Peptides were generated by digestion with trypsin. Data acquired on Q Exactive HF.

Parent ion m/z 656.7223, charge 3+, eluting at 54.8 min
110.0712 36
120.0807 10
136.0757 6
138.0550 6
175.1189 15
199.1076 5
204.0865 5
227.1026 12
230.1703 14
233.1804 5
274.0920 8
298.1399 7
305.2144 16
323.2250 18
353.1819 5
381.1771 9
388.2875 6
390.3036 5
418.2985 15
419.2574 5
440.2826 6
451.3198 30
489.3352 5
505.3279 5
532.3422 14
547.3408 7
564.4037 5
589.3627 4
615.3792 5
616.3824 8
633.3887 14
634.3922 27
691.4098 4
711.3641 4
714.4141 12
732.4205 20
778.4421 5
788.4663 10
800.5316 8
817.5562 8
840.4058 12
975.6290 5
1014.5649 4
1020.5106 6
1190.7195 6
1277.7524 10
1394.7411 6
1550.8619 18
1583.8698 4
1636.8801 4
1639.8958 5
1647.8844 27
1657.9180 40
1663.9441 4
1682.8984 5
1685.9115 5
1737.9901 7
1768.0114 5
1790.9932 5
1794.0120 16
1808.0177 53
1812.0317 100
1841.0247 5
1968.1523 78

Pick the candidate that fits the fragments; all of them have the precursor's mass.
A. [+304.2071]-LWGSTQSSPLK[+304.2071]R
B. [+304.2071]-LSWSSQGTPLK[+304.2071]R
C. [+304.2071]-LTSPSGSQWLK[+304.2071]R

(B)
Tally of matched b and y ions: 5 for A, 11 for B and 4 for C.

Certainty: 0.99
Identified fragments: 175.1189 -> y1 +R, 817.5562 -> y4 +PLK[+304.2071], 975.6290 -> y6 +GT, 1190.7195 -> y8 +SQ, 1277.7524 -> y9 +S, 732.4205 -> y10 2+ +W, 1550.8619 -> y11 +S, 418.2985 -> b1 +[+304.2071]-L, 505.3279 -> b2 +S, 691.4098 -> b3 +W, 778.4421 -> b4 +S, 800.5316 -> y4-NH3, 390.3036 -> a1, 1968.1523 -> prec, 305.2144 -> tag ion